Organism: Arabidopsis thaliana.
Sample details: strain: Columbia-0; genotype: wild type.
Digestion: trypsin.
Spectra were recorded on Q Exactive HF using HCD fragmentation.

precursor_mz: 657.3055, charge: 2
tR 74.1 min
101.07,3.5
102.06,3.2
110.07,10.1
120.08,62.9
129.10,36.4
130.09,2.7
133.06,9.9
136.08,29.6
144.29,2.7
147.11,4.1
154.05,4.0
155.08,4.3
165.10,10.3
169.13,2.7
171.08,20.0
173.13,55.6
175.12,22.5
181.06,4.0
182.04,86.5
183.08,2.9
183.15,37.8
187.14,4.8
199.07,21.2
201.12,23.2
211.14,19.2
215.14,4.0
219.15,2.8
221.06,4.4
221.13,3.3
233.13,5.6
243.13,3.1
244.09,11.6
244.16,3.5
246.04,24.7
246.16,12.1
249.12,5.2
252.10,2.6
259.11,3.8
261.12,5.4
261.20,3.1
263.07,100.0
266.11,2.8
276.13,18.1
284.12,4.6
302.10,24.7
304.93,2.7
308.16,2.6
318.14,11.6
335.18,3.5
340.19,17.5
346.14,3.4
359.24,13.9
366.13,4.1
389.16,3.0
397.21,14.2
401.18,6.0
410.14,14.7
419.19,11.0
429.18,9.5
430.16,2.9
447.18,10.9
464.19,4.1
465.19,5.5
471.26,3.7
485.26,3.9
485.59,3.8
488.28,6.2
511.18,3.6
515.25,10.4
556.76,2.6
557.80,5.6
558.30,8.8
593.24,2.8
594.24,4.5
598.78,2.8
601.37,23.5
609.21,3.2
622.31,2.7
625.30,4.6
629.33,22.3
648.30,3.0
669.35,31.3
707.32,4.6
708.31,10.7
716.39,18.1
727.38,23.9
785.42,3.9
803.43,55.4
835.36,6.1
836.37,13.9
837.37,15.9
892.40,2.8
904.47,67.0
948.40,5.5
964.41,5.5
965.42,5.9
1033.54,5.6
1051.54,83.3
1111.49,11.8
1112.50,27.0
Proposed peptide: DM(+15.99)FTSDLEIAR 99%
Elemental formula: C55H88N14O21S
Precursor mass error: -0.4 ppm
Matched intensity: 38%
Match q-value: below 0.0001
Measured neutral mass: 1312.596 Da
Order not shown by the fragments: D1-M2
Peak assignments:
- 175.12: y1
- 246.16: y2
- 359.24: y3
- 488.28: y4
- 601.37: y5
- 716.39: y6
- 803.43: y7
- 904.47: y8
- 1051.54: y9
- 263.07: b2
- 410.14: b3
- 511.18: b4
- 471.26: y4-NH3
- 785.42: y7-H2O
- 1033.54: y9-H2O
- 199.07: b2-CH4SO
- 625.30: precursor-CH4SO^2
- 648.30: precursor-H2O^2
- 102.06: immonium E
- 120.08: immonium F